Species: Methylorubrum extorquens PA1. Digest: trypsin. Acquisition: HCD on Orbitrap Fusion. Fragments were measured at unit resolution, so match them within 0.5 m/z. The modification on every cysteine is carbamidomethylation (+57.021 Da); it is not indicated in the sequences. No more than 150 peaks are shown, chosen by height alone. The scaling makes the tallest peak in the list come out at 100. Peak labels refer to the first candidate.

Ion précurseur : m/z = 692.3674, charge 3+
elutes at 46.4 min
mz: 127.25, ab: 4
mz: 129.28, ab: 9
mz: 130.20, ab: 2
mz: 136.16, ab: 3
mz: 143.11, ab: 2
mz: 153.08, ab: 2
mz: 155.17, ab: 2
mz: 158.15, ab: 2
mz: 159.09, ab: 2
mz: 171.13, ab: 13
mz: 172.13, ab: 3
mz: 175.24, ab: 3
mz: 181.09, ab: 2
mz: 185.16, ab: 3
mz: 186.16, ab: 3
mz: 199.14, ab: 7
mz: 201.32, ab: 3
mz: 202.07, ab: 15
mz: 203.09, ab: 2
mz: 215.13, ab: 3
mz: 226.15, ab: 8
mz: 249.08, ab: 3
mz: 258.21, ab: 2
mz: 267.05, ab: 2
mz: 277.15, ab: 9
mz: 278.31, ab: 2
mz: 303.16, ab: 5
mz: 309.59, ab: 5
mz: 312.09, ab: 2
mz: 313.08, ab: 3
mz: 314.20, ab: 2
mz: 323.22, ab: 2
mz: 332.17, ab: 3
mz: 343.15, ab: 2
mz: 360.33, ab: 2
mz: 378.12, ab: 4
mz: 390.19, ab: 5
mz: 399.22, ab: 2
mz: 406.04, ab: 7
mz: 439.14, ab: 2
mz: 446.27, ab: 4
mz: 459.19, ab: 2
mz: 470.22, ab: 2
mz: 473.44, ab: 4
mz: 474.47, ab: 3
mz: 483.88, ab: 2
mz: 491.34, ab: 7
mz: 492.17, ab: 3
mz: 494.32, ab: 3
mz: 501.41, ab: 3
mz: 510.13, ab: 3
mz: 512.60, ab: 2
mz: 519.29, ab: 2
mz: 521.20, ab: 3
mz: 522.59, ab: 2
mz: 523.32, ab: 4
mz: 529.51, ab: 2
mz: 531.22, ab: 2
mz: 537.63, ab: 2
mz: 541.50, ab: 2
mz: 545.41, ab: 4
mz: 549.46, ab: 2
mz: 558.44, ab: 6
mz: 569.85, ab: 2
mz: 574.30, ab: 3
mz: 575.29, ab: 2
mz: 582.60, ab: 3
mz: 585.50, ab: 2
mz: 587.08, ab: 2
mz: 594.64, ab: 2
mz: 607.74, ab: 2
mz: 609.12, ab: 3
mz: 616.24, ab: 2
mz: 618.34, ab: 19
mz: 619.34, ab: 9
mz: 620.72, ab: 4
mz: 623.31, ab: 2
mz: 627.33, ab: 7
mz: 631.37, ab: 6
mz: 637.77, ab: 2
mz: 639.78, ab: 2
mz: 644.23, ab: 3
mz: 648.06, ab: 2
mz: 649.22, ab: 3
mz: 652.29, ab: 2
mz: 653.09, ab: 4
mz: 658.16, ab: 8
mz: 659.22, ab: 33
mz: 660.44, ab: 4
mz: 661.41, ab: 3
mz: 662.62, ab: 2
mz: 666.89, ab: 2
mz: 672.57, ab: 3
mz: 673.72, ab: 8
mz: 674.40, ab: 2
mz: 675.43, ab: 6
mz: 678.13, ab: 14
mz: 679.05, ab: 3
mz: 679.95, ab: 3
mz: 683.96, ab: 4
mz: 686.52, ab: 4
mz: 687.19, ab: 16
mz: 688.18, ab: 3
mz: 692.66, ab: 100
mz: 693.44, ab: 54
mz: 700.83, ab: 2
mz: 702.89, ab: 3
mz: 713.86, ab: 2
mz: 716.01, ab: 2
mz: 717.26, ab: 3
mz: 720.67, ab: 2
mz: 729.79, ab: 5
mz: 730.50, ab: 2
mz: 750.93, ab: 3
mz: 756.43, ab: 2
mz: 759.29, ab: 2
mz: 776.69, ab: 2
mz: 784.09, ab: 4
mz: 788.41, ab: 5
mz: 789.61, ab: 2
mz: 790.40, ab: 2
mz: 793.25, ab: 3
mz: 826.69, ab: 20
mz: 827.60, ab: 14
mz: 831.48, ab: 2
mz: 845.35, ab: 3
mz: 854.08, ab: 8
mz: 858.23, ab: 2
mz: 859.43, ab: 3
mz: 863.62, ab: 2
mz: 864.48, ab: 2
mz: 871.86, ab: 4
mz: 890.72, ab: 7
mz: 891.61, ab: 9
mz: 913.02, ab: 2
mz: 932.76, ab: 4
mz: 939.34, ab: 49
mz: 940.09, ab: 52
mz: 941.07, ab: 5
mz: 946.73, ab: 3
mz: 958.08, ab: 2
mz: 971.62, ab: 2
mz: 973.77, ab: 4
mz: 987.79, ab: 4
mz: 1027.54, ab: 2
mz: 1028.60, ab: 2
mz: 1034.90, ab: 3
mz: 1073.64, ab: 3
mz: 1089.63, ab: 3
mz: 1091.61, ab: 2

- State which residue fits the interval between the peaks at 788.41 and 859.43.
  The spacing comes out at 71.02. That corresponds to alanine (A), residue mass 71.04.

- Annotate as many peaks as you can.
  y1 +R = 175.24; y3 +AC = 406.04; y5 +PD = 618.34; y5++ = 309.59; y7 +GL = 788.41; y8 +A = 859.43; y10 +TL = 1073.64; y15++ = 826.69; y16++ +K = 890.72; y17++ +P = 939.34; b2 +TP = 199.14; b14++ = 729.79; a2 = 171.13; y5 isotope = 619.34; y7 isotope = 789.61

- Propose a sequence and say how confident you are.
  * TPPKPRPPMTLAGLPDACR (prob. 99%)

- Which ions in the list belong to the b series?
  b2 and b14.

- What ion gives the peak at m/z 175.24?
  m/z 175.24, ion y1, the last residue (R), charge 1+.